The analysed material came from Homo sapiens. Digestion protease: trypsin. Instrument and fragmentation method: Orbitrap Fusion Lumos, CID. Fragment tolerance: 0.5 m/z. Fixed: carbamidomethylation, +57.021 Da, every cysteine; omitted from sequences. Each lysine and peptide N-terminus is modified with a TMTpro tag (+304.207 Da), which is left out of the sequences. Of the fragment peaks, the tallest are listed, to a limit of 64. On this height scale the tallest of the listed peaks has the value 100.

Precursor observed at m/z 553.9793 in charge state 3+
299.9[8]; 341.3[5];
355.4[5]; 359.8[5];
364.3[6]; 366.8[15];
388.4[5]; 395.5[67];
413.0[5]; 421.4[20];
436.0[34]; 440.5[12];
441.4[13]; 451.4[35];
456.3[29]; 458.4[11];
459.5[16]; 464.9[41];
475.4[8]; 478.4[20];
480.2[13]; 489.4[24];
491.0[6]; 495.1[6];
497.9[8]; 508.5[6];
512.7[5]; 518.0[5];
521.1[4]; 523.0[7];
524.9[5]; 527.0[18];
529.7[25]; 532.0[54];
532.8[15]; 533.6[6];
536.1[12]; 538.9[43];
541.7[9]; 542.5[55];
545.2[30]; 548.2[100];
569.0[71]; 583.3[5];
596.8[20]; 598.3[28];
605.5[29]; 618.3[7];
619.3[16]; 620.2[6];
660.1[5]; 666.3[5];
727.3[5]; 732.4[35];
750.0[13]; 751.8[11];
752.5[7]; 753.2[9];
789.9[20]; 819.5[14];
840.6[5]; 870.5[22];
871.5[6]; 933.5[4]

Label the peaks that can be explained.
  548.2 precursor-H2O+++
  532.0 b7++
  464.9 y5++
  451.4 y1
  732.4 b4
  605.5 b8++
  598.3 y2
  421.4 y4++
  619.3 b3
  366.8 b4++
  819.5 b5
  458.4 b6-H2O++
  620.2 b3 isotope
  727.3 y3
  933.5 b6

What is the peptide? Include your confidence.
SNILSNEM(+15.99)K
Posterior probability: 99%

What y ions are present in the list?
y1, y2, y3, y4 and y5.

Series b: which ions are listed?
b3, b4, b5, b6, b7 and b8.

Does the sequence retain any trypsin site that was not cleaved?
Count: 0.

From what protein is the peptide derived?
Structural maintenance of chromosomes protein 4 (SMC4, Q9NTJ3), residues 355 to 363.